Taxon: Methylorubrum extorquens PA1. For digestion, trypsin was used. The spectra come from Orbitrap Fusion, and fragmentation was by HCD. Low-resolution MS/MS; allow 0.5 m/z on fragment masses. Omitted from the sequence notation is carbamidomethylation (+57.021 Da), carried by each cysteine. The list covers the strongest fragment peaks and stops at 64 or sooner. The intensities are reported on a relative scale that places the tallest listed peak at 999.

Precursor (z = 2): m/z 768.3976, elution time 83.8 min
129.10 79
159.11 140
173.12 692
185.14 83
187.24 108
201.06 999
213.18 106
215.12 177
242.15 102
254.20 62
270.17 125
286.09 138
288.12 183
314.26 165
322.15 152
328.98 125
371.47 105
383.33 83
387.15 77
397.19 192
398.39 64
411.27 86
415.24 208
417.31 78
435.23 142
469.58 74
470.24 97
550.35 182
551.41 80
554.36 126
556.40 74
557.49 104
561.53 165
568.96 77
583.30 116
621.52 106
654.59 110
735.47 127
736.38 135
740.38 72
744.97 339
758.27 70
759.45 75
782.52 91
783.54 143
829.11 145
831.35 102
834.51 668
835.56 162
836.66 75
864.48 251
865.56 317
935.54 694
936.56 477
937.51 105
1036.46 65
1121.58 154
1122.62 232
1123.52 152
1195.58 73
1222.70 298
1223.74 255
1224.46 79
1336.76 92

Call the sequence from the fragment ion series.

Precursor: m/z 768.3976; charge: 2+; neutral mass: 1534.781 Da.

y series, reading in from the C-terminus, initial value water plus a proton (19.018):
y2 322.15: +303.13 = a gap that could be F + R, or M(+15.99) + R
y3 435.23: +113.08 = L/I
y4 550.35: +115.12 = D
y5 621.52: +71.17 = A
y6 735.47: +113.95 = N
y7 864.48: +129.01 = E
y8 935.54: +71.06 = A
y9 1121.58: +186.04 = W
y10 1222.70: +101.12 = T
MH+ - last y ion: 313.09 = an open gap

b series from the N-terminal end, starting value H+ (1.007):
b2 201.06: +200.05 = a gap that could be A + E, or L/I + S, or T + V
b3 314.26: +113.20 = L/I
b4 415.24: +100.98 = T

That gives <gap 200.05>LTWAENADL<gap 303.13>; these steps do not settle the rest. L is written for L/I.

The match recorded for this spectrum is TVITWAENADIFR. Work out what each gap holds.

200.05 = TV (calculated 200.116)
303.13 = FR (calculated 303.170)
Total: 1534.778 Da calculated, 1534.781 Da from the precursor.

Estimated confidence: 0.99
Peak identities:
m/z 159.11: imm(W)
m/z 173.12: a2
m/z 201.06: b2
m/z 314.26: b3
m/z 322.15: y2
m/z 415.24: b4
m/z 417.31: y3-H2O
m/z 435.23: y3
m/z 550.35: y4
m/z 551.41: y4 13C
m/z 561.53: y9(2+)
m/z 583.30: b5-H2O
m/z 621.52: y5
m/z 735.47: y6
m/z 759.45: precursor-H2O(2+)
m/z 783.54: b7-H2O
m/z 864.48: y7
m/z 935.54: y8
m/z 936.56: y8 13C
m/z 1121.58: y9
m/z 1222.70: y10
m/z 1223.74: y10 13C